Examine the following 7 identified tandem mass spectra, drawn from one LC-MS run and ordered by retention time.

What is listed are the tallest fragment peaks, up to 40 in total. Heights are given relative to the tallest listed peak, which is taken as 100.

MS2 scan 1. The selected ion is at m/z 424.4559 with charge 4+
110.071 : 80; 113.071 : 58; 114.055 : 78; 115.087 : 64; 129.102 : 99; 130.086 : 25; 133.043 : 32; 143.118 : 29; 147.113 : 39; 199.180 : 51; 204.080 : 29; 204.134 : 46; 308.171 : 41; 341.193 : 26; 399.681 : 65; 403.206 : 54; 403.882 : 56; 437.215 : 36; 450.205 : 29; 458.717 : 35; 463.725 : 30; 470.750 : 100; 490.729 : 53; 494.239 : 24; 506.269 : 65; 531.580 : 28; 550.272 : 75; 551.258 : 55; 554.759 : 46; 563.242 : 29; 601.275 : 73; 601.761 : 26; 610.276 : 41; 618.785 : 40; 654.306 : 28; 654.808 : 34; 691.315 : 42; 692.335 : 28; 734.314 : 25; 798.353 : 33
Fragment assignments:
ion	m/z
y1-18	129.10
y1-17	130.09
C(cam) immonium	133.04
y1	147.11
a2	199.18
y2	204.13
y8(2+)	490.73
y9(2+)	554.76
y10-17(2+)	610.28
y10(2+)	618.79
y11(2+)	654.31
y11(2+) iso1	654.81
y12(2+)	734.31
Peptide matches:
* IIC[+57.0215]AQQC[+57.0215]SGRC[+57.0215]RGK isolated at M+1 (firm, 99%)
Elemental formula: C65H116N26O21S3
Calculated mass: 1692.7970 Da

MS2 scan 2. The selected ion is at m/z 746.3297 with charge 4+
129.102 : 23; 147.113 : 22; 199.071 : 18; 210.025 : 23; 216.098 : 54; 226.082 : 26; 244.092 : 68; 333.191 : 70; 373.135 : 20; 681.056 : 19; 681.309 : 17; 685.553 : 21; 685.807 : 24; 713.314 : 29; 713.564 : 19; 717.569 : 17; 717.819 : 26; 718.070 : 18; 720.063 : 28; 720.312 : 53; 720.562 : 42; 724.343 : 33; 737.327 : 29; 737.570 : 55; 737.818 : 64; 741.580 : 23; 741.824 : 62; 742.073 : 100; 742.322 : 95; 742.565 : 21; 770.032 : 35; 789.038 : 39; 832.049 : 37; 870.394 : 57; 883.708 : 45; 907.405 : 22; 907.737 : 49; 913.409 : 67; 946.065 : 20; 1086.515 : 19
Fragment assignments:
ion	m/z
y1-18	129.10
y1	147.11
a2	216.10
b2-18	226.08
b2	244.09
y2	333.19
b3	373.14
y25(4+)	717.57
y25(4+) iso1	717.82
y25(4+) iso2	718.07
y19(3+)	724.34
precursor-18(4+)	741.58
precursor-17(4+)	741.82
precursor-17(4+) iso1	742.07
precursor-17(4+) iso2	742.32
y20(3+)	770.03
y21(3+)	789.04
y22(3+)	832.05
y23(3+)	870.39
b24(3+)	883.71
y24(3+)	913.41
Peptide matches:
* NEEDEGHSNSSPRHSEAATAQREEWK isolated at M+1 (good, 85%)
Elemental formula: C120H181N41O49
Calculated mass: 2980.2932 Da

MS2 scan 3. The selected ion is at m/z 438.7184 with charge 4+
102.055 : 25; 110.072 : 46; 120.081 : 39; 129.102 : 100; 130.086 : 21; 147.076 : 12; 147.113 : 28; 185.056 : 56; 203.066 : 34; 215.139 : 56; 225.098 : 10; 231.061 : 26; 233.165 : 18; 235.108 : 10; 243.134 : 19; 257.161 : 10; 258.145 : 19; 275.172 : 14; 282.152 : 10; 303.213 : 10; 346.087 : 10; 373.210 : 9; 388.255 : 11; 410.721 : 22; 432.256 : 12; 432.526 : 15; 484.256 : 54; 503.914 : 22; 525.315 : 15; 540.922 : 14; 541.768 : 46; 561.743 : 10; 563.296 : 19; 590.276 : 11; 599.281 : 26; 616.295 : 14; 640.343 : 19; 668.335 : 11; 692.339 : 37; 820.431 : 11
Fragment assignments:
ion	m/z
E immonium	102.06
H immonium	110.07
y1-18	129.10
y1-17	130.09
y1	147.11
a2	215.14
b2	243.13
y2-18	257.16
y2-17	258.15
y2	275.17
y3	388.26
y13(3+)	503.91
y4	525.32
y5	640.34
y11(2+)	668.34
Peptide matches:
* LESSSHQETLDHIQK (firm, 99%)
Elemental formula: C73H118N22O28
Calculated mass: 1750.8486 Da

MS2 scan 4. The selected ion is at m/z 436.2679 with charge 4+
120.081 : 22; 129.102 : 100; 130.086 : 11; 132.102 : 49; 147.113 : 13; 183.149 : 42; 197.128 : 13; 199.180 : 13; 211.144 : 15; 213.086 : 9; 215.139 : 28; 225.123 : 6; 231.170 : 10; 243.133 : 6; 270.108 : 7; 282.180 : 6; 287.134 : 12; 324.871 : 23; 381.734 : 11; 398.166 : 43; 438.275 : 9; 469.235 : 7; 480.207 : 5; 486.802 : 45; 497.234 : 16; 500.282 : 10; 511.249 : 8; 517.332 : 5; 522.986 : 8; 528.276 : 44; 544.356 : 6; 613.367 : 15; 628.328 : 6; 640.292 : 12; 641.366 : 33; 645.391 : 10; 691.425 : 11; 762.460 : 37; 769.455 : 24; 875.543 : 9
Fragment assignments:
ion	m/z
F immonium	120.08
y1-18	129.10
y1-17	130.09
y1	147.11
int. PI-28	183.15
int. PI	211.14
int. EL-28	215.14
int. EL-18	225.12
int. EL	243.13
int. PIA	282.18
y9(3+)	324.87
y7(2+)	381.73
y8(2+)	438.28
y9(2+)	486.80
a4	500.28
b4-17	511.25
b4	528.28
y5	544.36
a5	613.37
b5	641.37
y6	691.43
y7	762.46
b6	769.46
y8	875.54
Peptide matches:
* LREELKPIAFARGIK isolated at M+1 (firm, 99%)
Elemental formula: C80H137N23O20
Calculated mass: 1740.0410 Da

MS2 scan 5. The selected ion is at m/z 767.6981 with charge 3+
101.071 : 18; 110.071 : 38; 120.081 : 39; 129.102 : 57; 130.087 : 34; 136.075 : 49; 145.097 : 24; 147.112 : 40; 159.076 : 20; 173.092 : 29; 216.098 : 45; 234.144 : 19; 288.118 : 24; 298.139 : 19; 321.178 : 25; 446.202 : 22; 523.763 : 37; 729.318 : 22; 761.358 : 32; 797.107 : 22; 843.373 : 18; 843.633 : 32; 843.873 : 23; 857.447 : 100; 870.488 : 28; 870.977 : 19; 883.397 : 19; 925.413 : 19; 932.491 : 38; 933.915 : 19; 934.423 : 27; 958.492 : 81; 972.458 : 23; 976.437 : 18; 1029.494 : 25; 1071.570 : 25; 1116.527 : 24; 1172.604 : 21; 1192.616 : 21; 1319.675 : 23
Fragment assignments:
ion	m/z
F immonium	120.08
y1-18	129.10
y1-17	130.09
y1	147.11
y2	234.14
y3	321.18
b8(2+)	523.76
precursor-18(3+)	761.36
b15(2+)	883.40
b16-17(2+)	925.41
b16(2+)	933.92
b16(2+) iso1	934.42
b8-17	1029.49
Peptide matches:
* AFVRRDWDNSGPFC[+57.0215]GTISSK isolated at M+1 (good, 90%)
Elemental formula: C100H150N30O31S
Calculated mass: 2299.0804 Da

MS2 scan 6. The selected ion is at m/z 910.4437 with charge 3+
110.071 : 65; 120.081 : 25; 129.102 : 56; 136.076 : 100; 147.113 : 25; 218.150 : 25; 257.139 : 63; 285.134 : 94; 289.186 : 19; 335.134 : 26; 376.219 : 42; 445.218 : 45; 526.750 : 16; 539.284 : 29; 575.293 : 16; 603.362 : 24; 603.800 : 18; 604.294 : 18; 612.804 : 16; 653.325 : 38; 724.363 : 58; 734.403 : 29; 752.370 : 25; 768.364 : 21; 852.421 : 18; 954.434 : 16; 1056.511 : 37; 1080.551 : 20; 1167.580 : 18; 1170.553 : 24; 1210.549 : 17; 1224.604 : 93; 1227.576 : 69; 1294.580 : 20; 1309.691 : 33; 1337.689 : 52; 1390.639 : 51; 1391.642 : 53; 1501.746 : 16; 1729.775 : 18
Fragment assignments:
ion	m/z
F immonium	120.08
y1-18	129.10
Y immonium	136.08
y1	147.11
y2	218.15
y3	289.19
int. YGN	335.13
y4	376.22
y5	539.28
b11-18(2+)	575.29
b5	603.36
b12-18(2+)	603.80
b12-17(2+)	604.29
b12(2+)	612.80
y6	653.33
y7	724.36
b6	734.40
y14(2+)	752.37
y8	852.42
y10	1056.51
b10	1080.55
b11	1167.58
y11	1170.55
y12-17	1210.55
b12	1224.60
y12	1227.58
a13	1309.69
b13	1337.69
y13	1390.64
y13 iso1	1391.64
Peptide matches:
* YGRIIMTSSASGIYGNFGQANYSAAK isolated at M+2 (firm, 99%)
Elemental formula: C120H183N33O38S
Calculated mass: 2726.3122 Da

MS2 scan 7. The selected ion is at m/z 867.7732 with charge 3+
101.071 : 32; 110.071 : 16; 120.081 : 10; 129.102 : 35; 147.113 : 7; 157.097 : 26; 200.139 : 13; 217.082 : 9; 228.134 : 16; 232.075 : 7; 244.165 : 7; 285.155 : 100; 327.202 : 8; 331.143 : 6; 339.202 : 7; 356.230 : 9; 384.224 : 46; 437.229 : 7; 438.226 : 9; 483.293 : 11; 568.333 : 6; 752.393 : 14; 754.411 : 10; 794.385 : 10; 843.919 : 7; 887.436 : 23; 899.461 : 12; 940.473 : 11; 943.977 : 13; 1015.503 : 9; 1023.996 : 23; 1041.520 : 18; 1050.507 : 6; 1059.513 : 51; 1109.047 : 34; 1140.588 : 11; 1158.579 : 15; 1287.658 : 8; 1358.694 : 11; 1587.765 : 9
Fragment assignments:
ion	m/z
Q immonium	101.07
H immonium	110.07
F immonium	120.08
a2	129.10
y1	147.11
b2	157.10
int. VQ-28	200.14
int. VQ	228.13
int. AC[+57.0215]	232.08
b3	285.16
int. VQV	327.20
int. VAC[+57.0215]	331.14
a4	356.23
b4	384.22
b5	483.29
y5	568.33
y6	754.41
y14(2+)	794.39
y15(2+)	843.92
y16(2+)	887.44
y8	940.47
y17(2+)	943.98
y18(2+)	1024.00
y9	1041.52
y19-18(2+)	1050.51
y19(2+)	1059.51
y20(2+)	1109.05
y10	1140.59
y21(2+)	1158.58
y11	1287.66
y12	1358.69
y14	1587.77
Peptide matches:
* GVQVVAC[+57.0215]LSVNDAFVTGEWGRAHK isolated at M+1 (firm, 99%)
Elemental formula: C114H178N34O34S
Calculated mass: 2599.2965 Da

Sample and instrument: The sample was taken from Homo sapiens. Sample conditions: material: brain; extract: sarkosyl-insoluble fraction; method: label-free LC-MS/MS, Q Exactive Plus. The protease used was trypsin. Fragmentation mode: HCD.